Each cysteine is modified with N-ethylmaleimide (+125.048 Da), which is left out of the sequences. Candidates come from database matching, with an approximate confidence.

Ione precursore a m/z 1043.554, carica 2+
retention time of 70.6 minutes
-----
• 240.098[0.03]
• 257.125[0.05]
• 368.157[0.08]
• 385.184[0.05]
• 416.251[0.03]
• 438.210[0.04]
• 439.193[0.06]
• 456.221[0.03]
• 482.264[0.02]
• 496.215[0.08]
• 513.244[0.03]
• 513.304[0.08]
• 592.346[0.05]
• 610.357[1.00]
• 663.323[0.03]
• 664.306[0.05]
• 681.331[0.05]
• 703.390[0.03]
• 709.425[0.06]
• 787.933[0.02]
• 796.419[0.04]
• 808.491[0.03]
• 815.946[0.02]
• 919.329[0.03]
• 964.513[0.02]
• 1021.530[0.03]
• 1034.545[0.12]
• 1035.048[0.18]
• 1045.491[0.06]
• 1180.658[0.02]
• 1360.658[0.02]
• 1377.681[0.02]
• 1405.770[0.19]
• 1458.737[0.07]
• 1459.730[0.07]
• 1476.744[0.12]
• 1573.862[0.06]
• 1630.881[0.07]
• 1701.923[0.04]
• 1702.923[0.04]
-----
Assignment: QQQAGPAPQDASVVVPPPATK
How sure: 0.99
Elemental formula: C91H148N26O30 | Calculated mass: 2085.0855 Da | Intensity explained: 93% | Species: Drosophila melanogaster | Observed mass: 2085.093 Da
Annotation: 416.251 (y4) | 513.304 (y5) | 610.357 (y6) | 709.425 (y7) | 808.491 (y8) | 1180.658 (y12) | 1405.770 (y14) | 703.390 (y14++) | 1573.862 (y16) | 1630.881 (y17) | 815.946 (y17++) | 1701.923 (y18) | 257.125 (b2) | 385.184 (b3) | 456.221 (b4) | 513.244 (b5) | 681.331 (b7) | 1377.681 (b14) | 1476.744 (b15) | 592.346 (y6-H2O) | 240.098 (b2-NH3) | 368.157 (b3-NH3) | 438.210 (b4-H2O) | 439.193 (b4-NH3) | 496.215 (b5-NH3) | 663.323 (b7-H2O) | 664.306 (b7-NH3) | 1360.658 (b14-NH3) | 1458.737 (b15-H2O) | 1459.730 (b15-NH3) | 1034.545 (parent-H2O++) | 1035.048 (parent-H2O++ isotope) | 1702.923 (y18 isotope)

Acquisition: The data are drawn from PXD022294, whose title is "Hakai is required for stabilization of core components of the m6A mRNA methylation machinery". In terms of species, the sample is from Drosophila melanogaster. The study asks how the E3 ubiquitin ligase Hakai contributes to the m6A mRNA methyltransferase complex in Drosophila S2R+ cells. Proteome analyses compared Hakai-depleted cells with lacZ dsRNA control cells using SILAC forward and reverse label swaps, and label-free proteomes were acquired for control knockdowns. Conditions of this sample: strain: S2R+; material: cells; silac mix: Hakai knockdown (heavy) vs lacZ control knockdown (light), forward. The enzyme used for digestion was trypsin. MS/MS on Q Exactive Plus, fragmentation by HCD.